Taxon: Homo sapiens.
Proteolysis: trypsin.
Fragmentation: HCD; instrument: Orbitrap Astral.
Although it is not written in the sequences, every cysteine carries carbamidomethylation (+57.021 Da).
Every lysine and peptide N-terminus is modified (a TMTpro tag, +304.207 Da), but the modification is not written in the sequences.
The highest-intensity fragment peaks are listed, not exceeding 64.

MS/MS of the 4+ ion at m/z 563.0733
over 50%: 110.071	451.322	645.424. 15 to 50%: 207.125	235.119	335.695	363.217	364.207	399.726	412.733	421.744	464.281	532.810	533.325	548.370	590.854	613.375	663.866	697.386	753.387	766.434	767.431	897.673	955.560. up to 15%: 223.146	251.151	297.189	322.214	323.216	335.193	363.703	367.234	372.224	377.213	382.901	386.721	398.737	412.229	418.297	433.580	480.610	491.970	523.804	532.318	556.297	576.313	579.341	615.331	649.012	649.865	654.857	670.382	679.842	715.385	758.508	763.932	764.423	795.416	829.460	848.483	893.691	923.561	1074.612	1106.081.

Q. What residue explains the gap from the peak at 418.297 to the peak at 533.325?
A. The spacing comes out at 115.028. That corresponds to aspartate (D), residue mass 115.027.

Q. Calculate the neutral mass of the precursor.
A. Result 2248.264 Da; calc: (m/z − 1.00728) × 4.

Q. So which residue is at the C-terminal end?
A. It is lysine (K).

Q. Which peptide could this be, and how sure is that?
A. IDHTAIHPHLLDMK 99%

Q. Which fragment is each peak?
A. y1 = 451.322, y3 = 697.386, y5 = 923.561, y7 2+ = 579.341, b1 = 418.297, b2 = 533.325, b3 = 670.382, b3 2+ = 335.695, b5 2+ = 421.744, b6 = 955.560, b9 2+ = 663.866, b10 3+ = 480.610, b4-H2O 2+ = 377.213, b5-H2O 2+ = 412.733, b7-H2O = 1074.612, b9-H2O 2+ = 654.857, PHLLD internal = 576.313, immonium H = 110.071